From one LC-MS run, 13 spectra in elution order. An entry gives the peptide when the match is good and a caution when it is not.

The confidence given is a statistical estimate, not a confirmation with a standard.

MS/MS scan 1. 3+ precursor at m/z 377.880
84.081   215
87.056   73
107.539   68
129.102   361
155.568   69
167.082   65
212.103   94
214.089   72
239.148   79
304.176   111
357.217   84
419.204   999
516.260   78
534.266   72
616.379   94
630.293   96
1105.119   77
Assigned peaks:
  84.081 immonium K-NH3
  87.056 immonium N
  129.102 y1-H2O
  212.103 internal PN
  304.176 b2
  357.217 y6++
  419.204 b3
  516.260 b4
  616.379 y5
  630.293 b5
Interpretation: RFDPNVQKK - firm

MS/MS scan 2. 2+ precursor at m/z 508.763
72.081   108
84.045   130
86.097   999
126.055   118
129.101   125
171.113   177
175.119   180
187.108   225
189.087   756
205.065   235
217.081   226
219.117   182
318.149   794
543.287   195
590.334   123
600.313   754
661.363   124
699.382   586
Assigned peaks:
  72.081 immonium V
  86.097 immonium L/I
  129.101 y1-H2O
  171.113 b2
  187.108 y2-NH3
  205.065 internal GM[Oxidation]
  318.149 b3
  543.287 y6
  600.313 y7
  699.382 y8
Interpretation: IGM[Oxidation]VGPNGAGK - good

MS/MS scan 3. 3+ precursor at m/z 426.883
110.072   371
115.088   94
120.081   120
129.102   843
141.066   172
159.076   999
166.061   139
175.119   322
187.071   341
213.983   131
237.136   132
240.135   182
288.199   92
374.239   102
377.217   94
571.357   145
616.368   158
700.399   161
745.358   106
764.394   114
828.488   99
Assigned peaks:
  159.076 a2
  175.119 y1
  187.071 b2
  288.199 y2
  571.357 y5-CH4SO
  700.399 y6-CH4SO
  764.394 y6
  828.488 y7-CH4SO
Interpretation: DAAEKEM[Oxidation]SLIR - good

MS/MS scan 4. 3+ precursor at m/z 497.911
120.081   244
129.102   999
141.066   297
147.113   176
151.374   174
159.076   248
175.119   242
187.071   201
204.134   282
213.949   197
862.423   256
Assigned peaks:
  129.102 y1-H2O
  147.113 y1
  159.076 a2
  187.071 b2
  204.134 y2
  862.423 y8
Interpretation: ADSDIKSIDDLDGK - good

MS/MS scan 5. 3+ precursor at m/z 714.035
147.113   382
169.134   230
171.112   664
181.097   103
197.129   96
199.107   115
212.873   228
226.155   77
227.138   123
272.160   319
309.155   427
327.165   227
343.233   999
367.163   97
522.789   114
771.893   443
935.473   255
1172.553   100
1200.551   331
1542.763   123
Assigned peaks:
  147.113 y1
  169.134 internal PV-CO
  171.112 b2
  181.097 internal TP-H2O
  197.129 internal PV
  199.107 internal TP
  272.160 b3
  309.155 internal PTQ-H2O
  327.165 internal PTQ
  343.233 y3
  522.789 y9++
  771.893 y15++
  1542.763 y15
Interpretation: GLTPTQPSAAGDDRTESIPVK - good

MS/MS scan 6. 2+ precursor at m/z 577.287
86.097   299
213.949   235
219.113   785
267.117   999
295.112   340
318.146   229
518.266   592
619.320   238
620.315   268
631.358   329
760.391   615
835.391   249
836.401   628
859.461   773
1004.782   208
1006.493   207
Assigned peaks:
  86.097 immonium L/I
  267.117 a2
  295.112 b2
  518.266 y5
  631.358 y6
  760.391 y7
  859.461 y8
Interpretation: YMVELASGQR - good

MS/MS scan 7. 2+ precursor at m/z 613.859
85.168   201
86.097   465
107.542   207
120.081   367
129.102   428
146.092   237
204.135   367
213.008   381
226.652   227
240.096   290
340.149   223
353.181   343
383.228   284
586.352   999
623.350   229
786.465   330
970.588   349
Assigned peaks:
  86.097 immonium L/I
  129.102 y1-H2O
  204.135 y2
  240.096 b2-NH3
  353.181 b3-NH3
  383.228 internal VPSV
  586.352 y6
  623.350 b6-H2O
  786.465 y8
  970.588 y10
Interpretation: QQLATVPSVVGK - good

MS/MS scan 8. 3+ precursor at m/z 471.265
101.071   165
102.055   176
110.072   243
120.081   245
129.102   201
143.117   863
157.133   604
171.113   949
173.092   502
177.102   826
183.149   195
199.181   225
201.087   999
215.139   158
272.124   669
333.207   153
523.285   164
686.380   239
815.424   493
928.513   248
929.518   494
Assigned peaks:
  102.055 immonium E
  110.072 immonium H
  129.102 y1-H2O
  143.117 a2
  171.113 b2
  272.124 internal AEA
  686.380 y6
  815.424 y7
  928.513 y8
Interpretation: VAEAIIETLHSTK - good

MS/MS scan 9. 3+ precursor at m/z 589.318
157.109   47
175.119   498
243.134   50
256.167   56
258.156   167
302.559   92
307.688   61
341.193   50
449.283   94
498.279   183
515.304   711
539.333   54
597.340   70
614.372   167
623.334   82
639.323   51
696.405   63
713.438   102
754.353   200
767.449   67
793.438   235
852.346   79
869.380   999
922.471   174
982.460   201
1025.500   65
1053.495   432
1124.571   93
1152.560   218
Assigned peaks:
  157.109 y1-H2O
  175.119 y1
  258.156 y4++
  307.688 y5++
  341.193 internal PSR
  449.283 y8++
  498.279 y4-NH3
  515.304 y4
  597.340 y5-NH3
  614.372 y5
  639.323 b5
  696.405 y6-NH3
  713.438 y6
  754.353 b6
  767.449 y7-NH3
  852.346 b7-NH3
  869.380 b7
  982.460 b8
  1025.500 a9
  1053.495 b9
  1124.571 a10
  1152.560 b10
Interpretation: RAYTFDDIAVVPSRR - firm

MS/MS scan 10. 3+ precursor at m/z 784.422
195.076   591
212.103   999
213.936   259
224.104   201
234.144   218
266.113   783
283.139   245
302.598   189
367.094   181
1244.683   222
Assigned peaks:
  195.076 b2-NH3
  212.103 b2
  234.144 y2
  266.113 b3-NH3
  283.139 b3
  1244.683 y11
Interpretation: NPAPEEGVTLVPVRDETLSLSK - tentative

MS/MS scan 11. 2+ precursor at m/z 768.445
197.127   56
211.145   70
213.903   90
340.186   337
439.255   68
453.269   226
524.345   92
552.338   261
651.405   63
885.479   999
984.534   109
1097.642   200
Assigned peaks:
  197.127 b2
  211.145 internal PL
  340.186 internal PLE
  439.255 b4
  453.269 internal PLEL
  524.345 a5
  552.338 b5
  651.405 b6
  885.479 y8
  984.534 y9
  1097.642 y10
Interpretation: VPLELVPIEAATQR - good

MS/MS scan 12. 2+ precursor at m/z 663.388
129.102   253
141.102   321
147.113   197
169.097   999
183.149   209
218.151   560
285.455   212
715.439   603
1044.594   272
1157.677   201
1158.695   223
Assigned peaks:
  129.102 y1-H2O
  141.102 a2
  147.113 y1
  169.097 b2
  218.151 y2
  715.439 y7
  1044.594 y10
  1157.677 y11
Interpretation: APLTEVGVLLDAK - good

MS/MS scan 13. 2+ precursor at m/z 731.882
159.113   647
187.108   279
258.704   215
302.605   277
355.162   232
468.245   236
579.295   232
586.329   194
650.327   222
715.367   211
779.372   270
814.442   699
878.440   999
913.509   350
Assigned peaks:
  159.113 a2
  187.108 b2
  355.162 b4-H2O
  468.245 b5-H2O
  579.295 y5
  586.329 y6-CH4SO
  650.327 y6
  779.372 y7
  814.442 y8-CH4SO
  878.440 y8
  913.509 y9-CH4SO
Interpretation: SVADLVVEAGLM[Oxidation]SR - good

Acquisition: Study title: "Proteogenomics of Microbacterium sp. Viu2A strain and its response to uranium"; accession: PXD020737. The sample derives from Microbacterium sp. Sample conditions: strain: Viu2A. The protease here was trypsin. Acquisition was done on Q Exactive HF.